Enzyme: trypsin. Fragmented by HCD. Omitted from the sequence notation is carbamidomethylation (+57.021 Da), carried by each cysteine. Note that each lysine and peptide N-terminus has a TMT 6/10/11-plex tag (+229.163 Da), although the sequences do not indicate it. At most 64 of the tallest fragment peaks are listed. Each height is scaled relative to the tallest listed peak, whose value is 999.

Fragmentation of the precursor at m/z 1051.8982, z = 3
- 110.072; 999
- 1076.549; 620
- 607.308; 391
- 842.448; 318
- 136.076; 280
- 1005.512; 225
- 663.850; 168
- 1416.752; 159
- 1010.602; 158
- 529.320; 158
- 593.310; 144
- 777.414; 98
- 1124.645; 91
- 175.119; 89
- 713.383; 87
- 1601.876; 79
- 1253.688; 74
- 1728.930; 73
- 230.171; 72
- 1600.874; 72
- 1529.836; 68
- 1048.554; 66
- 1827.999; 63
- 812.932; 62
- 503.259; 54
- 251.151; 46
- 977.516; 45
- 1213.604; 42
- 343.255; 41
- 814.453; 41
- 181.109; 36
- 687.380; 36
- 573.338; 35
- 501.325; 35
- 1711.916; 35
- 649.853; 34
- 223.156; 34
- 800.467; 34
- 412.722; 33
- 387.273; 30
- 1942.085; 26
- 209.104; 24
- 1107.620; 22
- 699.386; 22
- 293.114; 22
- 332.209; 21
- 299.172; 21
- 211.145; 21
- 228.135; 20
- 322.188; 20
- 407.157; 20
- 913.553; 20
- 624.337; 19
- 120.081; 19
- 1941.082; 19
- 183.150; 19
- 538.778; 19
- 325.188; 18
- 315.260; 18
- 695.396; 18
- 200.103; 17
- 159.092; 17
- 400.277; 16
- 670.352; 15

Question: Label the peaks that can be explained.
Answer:
* 110.07 = immonium H
* 1076.55 = b8
* 607.31 = b9++
* 842.45 = b6
* 136.08 = immonium Y
* 1005.51 = b7
* 663.85 = b10++
* 1416.75 = y12
* 1010.60 = y9
* 529.32 = b3
* 777.41 = b12++
* 1124.65 = y10
* 175.12 = y1
* 713.38 = b11++
* 1601.88 = y14 isotope
* 1253.69 = y11
* 1728.93 = y15
* 230.17 = intact tag
* 1600.87 = y14
* 1529.84 = y13
* 1048.55 = a8
* 1828.00 = y16
* 812.93 = b13++
* 251.15 = int HL
* 977.52 = a7
* 1213.60 = b9
* 343.26 = b1
* 814.45 = a6
* 181.11 = int AH-CO
* 687.38 = y6
* 573.34 = y5
* 501.33 = a3
* 1711.92 = y15-NH3
* 223.16 = int HL-CO
* 800.47 = y7
* 387.27 = y3
* 1942.09 = y17 isotope
* 209.10 = int AH
* 1107.62 = y10-NH3
* 293.11 = int EY
* 299.17 = int VQA
* 211.15 = int PL
* 228.14 = int VQ
* 322.19 = int AHL
* 407.16 = int YEN
* 913.55 = y8
* 624.34 = int PLLNGE
* 1941.08 = y17
* 183.15 = int PL-CO
* 325.19 = int NPL
* 315.26 = a1
* 695.40 = b5-H2O
* 200.10 = int QA
* 400.28 = b2
* 670.35 = y6-NH3

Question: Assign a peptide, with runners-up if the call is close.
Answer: {"LGEPSEYAHLVQAIYENPLLNGEVIR": 0.99}

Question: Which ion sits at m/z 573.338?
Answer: What appears at m/z 573.338 is y5, namely the last 5 residues (GEVIR), charge 1+.

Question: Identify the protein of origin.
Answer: 3-hydroxyacyl-CoA dehydrogenase type-2 (scu, O18404), residues 221 to 246.

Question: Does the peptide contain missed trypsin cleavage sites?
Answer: There are none.

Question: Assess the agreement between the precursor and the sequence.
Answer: Compared with the calculated m/z (1051.8976), the error amounts to +0.6 ppm.